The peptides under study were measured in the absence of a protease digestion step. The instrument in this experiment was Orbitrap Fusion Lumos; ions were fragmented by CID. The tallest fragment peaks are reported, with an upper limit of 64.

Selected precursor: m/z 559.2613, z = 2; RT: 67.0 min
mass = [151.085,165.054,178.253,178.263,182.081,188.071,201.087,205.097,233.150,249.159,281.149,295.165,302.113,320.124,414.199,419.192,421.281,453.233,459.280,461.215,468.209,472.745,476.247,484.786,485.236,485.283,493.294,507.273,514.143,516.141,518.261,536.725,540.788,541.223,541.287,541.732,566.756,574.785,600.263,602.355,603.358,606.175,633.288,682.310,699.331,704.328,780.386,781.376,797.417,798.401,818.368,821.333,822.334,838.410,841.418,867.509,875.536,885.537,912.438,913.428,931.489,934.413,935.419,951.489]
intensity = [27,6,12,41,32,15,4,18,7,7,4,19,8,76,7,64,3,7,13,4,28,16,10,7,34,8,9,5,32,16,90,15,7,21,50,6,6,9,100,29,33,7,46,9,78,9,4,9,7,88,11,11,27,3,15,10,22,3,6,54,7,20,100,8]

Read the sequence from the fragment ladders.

The precursor at m/z 559.2613, charge 2+, has a neutral mass of 1116.508 Da.

The y ladder begins at 19.018 (water plus a proton) and is read from the C-terminus:
y1 205.097: +186.079 = W
y2 320.124: +115.027 = D
y3 419.192: +99.068 = V
y4 518.261: +99.069 = V
y5 633.288: +115.027 = D
y6 704.328: +71.040 = A
y7 818.368: +114.040 = N
Intact peptide (MH+) less the final y ion: 299.15 = tentatively L/I + W, order unknown

b fragments, read from the N-terminus, starting with one proton (1.007):
b2 201.087: +200.080 = tentatively A + E, or C + P, order unknown
b4 414.199: +213.112 = tentatively G + R, or N + V, order unknown
b5 485.236: +71.037 = A
b6 600.263: +115.027 = D
b7 699.331: +99.068 = V
b8 798.401: +99.070 = V
b9 913.428: +115.027 = D
MH+ - H2O - last b ion: 186.08 = W

The complement of y 818.368 lies 99.07 from b 201.087: V

These steps get as far as <gap 200.080>VNADVVDW, leaving the gaps open.

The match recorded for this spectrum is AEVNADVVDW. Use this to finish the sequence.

200.080: AE, 200.080 by calculation
Whole peptide: calculated 1116.509 Da, measured 1116.508.

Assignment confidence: 99%
Fragment matches: 201.087 (b2), 205.097 (y1), 302.113 (y2-H2O), 320.124 (y2), 414.199 (b4), 419.192 (y3), 468.209 (b5-NH3), 485.236 (b5), 518.261 (y4), 600.263 (b6), 633.288 (y5), 682.310 (b7-NH3), 699.331 (b7), 704.328 (y6), 780.386 (b8-H2O), 781.376 (b8-NH3), 798.401 (b8), 818.368 (y7), 913.428 (b9)